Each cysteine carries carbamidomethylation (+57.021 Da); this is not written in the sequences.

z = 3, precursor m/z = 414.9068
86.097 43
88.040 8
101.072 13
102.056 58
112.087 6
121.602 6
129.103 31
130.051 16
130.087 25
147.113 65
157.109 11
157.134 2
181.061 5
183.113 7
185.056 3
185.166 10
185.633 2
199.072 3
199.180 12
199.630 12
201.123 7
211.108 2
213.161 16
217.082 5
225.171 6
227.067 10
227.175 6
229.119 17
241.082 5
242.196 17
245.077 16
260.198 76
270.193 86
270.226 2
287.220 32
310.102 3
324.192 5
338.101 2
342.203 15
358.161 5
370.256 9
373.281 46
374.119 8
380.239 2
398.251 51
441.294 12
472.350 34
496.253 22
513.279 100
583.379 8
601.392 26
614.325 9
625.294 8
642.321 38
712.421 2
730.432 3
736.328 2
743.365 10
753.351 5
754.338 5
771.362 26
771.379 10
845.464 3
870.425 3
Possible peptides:
#1 RLQDEEVILK, near certain, 99%
Modified residues: none | Calculated mass: 1241.6980 Da | Mass error: +0.5 ppm | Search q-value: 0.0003 | Precursor neutral mass: 1241.699 Da | Residues the ladder does not order: R1-L2
Peaks accounted for: 86.10 immonium L/I; 88.04 immonium D; 101.07 immonium Q; 102.06 immonium E; 112.09 immonium R-NH3; 129.10 y1-H2O; 130.09 y1-NH3; 147.11 y1; 185.17 VI-CO internal; 199.18 IL-CO internal; 199.63 b3++; 201.12 EV-CO internal; 211.11 EV-H2O internal; 213.16 VI internal; 217.08 DE-CO internal; 227.07 DE-H2O internal; 227.18 IL internal; 229.12 EV internal; 242.20 a2; 245.08 DE internal; 260.20 y2; 270.19 b2; 324.19 EVI-H2O internal; 342.20 EVI internal; 358.16 EEV internal; 370.26 a3; 373.28 y3; 374.12 DEE internal; 380.24 b3-H2O; 398.25 b3; 472.35 y4; 496.25 b4-NH3; 513.28 b4; 583.38 y5-H2O; 601.39 y5; 614.33 a5; 625.29 b5-NH3; 642.32 b5; 712.42 y6-H2O; 730.43 y6; 743.37 a6; 753.35 b6-H2O; 754.34 b6-NH3; 771.36 b6; 845.46 y7; 870.43 b7

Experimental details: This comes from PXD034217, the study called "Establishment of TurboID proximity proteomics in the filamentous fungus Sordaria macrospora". The sample under study is from Sordaria macrospora. Experimental condition: material: mycelium; medium: Sordaria Westergaard's medium with 50 nM biotin and 40 mg/L arginine; time: 4 days growth; treatment: biotin boost 10 µM, 30 min; extract: biotin affinity purification (Strep-Tactin). The proteins had been digested by trypsin. Instrument for these spectra: Q Exactive HF. Processing: isotope clusters collapsed and converted to charge 1; other peaks left as measured.